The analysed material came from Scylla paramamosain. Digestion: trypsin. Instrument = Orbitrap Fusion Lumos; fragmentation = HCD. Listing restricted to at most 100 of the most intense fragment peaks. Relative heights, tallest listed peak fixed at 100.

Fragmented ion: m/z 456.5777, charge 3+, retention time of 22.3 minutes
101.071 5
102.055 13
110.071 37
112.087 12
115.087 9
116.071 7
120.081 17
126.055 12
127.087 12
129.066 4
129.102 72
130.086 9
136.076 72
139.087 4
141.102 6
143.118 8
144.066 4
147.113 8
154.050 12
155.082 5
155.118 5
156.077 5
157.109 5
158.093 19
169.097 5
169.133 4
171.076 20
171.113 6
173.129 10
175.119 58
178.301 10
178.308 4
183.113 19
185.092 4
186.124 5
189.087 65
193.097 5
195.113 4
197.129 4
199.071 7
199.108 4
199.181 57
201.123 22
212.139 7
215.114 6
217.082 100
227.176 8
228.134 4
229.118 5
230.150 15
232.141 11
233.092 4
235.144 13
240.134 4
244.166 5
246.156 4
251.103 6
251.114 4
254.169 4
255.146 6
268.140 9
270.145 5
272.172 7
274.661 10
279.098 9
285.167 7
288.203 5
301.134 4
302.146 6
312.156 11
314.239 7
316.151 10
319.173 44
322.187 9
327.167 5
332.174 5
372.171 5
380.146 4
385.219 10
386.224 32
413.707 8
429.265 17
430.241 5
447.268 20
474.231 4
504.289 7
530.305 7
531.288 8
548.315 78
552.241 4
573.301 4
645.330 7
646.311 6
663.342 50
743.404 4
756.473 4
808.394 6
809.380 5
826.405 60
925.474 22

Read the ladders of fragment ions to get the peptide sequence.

The precursor ion (m/z 456.5777, charge 3+) has a neutral mass of 1366.711 Da.

The y series is read from the C-terminus and starts from water plus a proton (19.018):
y1 175.119: +156.101 = R
y2 232.141: +57.022 = G
y3 319.173: +87.032 = S
y4 447.268: +128.095 = K
y5 548.315: +101.047 = T
y6 663.342: +115.027 = D
y7 826.405: +163.063 = Y
y8 925.474: +99.069 = V
What remains between the final y ion and the whole peptide (MH+)? 442.24 = an unassigned stretch

Partial sequence: <442.24>VYDTKSGR.

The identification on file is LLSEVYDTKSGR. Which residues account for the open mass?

442.24 Da is LLSE, whose residues add up to 442.243.
Peptide mass: 1366.709 Da (calculated).

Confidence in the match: confident
Ion assignments: internal-SE at 217.082, y5 at 548.315, Imm-Y at 136.076, internal-SE-CO at 189.087, y7 at 826.405, y1 at 175.119, a2 at 199.181, y6 at 663.342, y3 at 319.173, internal-LS at 201.123, y8 at 925.474, y4 at 447.268, y1-NH3 at 158.093, internal-LS-H2O at 183.113, internal-TK at 230.150, Imm-E at 102.055, Imm-R-NH3 at 112.087, y2 at 232.141, y5 2+ at 274.661, internal-SEV at 316.151, internal-LS-CO at 173.129, internal-YD at 279.098, b2 at 227.176, y5-NH3 at 531.288, y7 2+ at 413.707, y5-H2O at 530.305, y6-H2O at 645.330, internal-TK-H2O at 212.139, internal-SE-H2O at 199.071, internal-YD-CO at 251.103, y2-NH3 at 215.114, y3-NH3 at 302.146, y6-NH3 at 646.311, y7-H2O at 808.394, internal-EV at 229.118, y7-NH3 at 809.380, y6 2+ at 332.174, y1-H2O at 157.109, y4-NH3 at 430.241, internal-YDT at 380.146